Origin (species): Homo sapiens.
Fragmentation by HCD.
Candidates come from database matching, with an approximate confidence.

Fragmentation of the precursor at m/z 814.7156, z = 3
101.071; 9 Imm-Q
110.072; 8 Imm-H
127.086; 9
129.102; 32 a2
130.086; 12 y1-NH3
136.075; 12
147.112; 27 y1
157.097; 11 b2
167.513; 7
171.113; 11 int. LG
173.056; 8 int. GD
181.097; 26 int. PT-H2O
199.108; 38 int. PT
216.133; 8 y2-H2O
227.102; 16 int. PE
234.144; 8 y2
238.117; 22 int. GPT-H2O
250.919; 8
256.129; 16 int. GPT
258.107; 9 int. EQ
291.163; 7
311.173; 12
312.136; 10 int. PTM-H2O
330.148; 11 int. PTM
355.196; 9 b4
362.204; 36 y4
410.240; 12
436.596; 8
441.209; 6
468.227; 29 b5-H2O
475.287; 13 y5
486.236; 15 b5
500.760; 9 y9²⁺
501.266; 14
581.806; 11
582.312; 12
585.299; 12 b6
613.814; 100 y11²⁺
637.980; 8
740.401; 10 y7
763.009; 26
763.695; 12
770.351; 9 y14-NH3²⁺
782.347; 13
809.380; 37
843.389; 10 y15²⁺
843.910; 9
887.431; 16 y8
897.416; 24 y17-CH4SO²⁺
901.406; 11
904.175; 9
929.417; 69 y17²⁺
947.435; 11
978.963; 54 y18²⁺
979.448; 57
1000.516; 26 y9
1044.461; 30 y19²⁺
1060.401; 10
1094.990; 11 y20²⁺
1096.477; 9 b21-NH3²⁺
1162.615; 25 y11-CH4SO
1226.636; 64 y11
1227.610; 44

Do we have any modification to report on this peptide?
The answer is yes: oxidation on M16.

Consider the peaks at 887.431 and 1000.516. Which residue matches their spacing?
The spacing of 113.085 matches leucine or isoleucine (L/I), whose residue mass is 113.084.

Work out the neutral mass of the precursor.
2441.125 Da, which is the difference m/z − 1.00728 multiplied by 3.

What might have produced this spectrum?
VGPTMVGDEQSDPELM[Oxidation]QHLGASK 0.99